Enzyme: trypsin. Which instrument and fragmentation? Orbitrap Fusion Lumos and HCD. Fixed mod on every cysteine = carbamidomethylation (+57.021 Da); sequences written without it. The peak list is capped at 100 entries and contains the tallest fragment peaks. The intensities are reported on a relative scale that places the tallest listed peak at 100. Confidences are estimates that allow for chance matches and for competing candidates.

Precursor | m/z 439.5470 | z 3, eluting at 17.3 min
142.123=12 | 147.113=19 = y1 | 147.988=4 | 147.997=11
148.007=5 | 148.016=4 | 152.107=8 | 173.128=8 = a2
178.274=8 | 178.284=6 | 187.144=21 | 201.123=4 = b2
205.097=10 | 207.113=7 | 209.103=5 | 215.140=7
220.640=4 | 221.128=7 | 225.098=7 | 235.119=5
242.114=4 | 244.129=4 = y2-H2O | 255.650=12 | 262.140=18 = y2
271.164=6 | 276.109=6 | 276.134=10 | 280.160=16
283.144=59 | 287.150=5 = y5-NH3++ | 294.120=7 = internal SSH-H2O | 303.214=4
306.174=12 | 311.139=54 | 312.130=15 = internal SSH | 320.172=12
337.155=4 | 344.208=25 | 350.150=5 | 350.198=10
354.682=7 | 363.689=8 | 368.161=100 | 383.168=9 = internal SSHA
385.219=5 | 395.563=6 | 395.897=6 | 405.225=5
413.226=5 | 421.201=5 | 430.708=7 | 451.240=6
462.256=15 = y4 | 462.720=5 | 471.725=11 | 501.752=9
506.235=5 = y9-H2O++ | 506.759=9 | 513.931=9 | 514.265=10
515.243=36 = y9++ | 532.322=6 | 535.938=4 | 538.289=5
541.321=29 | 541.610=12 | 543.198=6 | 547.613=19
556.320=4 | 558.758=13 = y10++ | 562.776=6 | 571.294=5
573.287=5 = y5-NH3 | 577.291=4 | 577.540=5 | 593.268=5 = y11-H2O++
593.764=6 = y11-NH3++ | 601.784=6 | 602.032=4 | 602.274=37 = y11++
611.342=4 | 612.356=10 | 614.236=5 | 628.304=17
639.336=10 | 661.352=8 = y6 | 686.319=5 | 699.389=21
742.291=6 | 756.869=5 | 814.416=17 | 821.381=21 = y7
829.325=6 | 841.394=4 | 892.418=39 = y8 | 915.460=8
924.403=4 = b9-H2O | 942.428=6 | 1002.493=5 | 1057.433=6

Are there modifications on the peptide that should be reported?
No, none.

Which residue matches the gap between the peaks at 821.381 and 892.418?
The gap amounts to 71.037; the matching residue is alanine (A) at residue mass 71.037.

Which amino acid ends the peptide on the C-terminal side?
That is lysine (K).

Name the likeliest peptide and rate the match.
ISSHACAQSLDK
Reliability: 0.99

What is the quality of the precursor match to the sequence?
Calculation gives m/z 439.5470, hence an error of +0.1 ppm.

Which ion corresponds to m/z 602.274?
The ion observed at m/z 602.274 is y11++. It represents the last 11 residues (SSHACAQSLDK), charge 2+.

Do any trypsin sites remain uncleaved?
Zero.